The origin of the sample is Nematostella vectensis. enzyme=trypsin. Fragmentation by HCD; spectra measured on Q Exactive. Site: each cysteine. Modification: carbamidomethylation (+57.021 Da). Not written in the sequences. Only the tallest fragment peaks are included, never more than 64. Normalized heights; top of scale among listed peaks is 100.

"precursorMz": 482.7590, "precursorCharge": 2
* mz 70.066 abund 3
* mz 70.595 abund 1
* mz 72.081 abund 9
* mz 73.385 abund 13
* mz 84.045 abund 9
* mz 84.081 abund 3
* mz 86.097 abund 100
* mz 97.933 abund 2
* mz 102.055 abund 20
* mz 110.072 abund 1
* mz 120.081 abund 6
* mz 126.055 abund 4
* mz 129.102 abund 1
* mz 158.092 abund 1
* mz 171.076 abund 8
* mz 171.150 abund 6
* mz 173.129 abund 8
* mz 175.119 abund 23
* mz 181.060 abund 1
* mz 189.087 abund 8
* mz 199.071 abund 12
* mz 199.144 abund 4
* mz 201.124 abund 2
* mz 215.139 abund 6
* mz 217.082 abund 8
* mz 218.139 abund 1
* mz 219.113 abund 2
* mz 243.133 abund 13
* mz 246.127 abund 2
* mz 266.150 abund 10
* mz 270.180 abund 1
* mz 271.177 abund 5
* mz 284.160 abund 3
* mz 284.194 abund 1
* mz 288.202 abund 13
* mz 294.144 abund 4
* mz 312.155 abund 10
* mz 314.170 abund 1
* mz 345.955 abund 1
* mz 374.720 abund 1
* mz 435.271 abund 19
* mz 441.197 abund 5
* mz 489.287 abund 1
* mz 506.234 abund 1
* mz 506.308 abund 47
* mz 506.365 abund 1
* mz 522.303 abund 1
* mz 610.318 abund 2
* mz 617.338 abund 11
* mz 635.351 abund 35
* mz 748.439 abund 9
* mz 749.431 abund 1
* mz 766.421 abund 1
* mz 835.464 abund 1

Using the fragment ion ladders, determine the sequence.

The precursor is at m/z 482.7590, its charge is 2+, and its neutral mass is 963.503 Da.

Start at 19.018 (water plus a proton) and follow the y series from the C-terminus:
y1 175.119: +156.101 = R
y2 288.202: +113.083 = L/I
y3 435.271: +147.069 = F
y4 506.308: +71.037 = A
y5 635.351: +129.043 = E
y6 748.439: +113.088 = L/I
y7 835.464: +87.025 = S
Taking the last y ion from MH+ leaves 129.05 = E

Peptide: ESLEAFIR | calculated mass: 963.503 Da. The steps do not tell L from I, so the letters chosen there are not shown by the ladders.

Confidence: firm, 99%
Fragment matches: 175.12 [y1] | 288.20 [y2] | 435.27 [y3] | 506.31 [y4] | 635.35 [y5] | 748.44 [y6] | 374.72 [y6^2] | 835.46 [y7] | 217.08 [b2] | 158.09 [y1-NH3] | 271.18 [y2-NH3] | 489.29 [y4-NH3] | 617.34 [y5-H2O] | 199.07 [b2-H2O] | 312.16 [b3-H2O] | 441.20 [b4-H2O] | 102.06 [a1] | 189.09 [a2] | 173.13 [internal SL-CO] | 201.12 [internal SL] | 215.14 [internal LE-CO] | 219.11 [internal AF] | 243.13 [internal LE] | 314.17 [internal LEA] | 84.05 [imm E-H2O] | 86.10 [imm L/I] | 120.08 [imm F]